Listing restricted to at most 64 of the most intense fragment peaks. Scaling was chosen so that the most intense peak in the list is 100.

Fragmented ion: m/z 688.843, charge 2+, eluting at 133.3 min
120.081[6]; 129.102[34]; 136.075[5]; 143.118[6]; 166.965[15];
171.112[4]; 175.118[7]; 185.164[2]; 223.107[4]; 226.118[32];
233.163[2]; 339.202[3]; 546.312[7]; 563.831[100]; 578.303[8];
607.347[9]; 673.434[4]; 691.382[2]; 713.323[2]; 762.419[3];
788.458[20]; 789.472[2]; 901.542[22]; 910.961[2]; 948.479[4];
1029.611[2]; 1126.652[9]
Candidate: GLEEGEAIAFGQR, 90%
Molecular formula: C59H93N17O21 | Monoisotopic mass: 1375.6732 Da | Cleavages seen: 6 of 12 | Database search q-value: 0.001 | Protein: Ribokinase (rbsK, Q88K34) | Position in protein: 267-279 | Protein's organism: Pseudomonas putida | Order taken from the database: G1-L2, G5-E6, A9-Q12
Fragment annotation: F immonium at 120.081 | a2 at 143.118 | b2 at 171.112 | y1 at 175.118 | y5 at 578.303 | y6 at 691.382 | y7 at 762.419 | y9 at 948.479

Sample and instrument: Source organism: Pseudomonas putida KT2440. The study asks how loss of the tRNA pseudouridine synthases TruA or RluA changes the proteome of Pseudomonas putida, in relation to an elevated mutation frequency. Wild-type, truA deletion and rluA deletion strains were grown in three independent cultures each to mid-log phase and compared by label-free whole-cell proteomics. Sample details: strain: PaW85 (KT2440 isogenic); material: whole cells; genotype: truA deletion; medium: M9 glucose + casamino acids; time: mid-log phase. Digest: trypsin. Spectra were acquired on LTQ Orbitrap XL.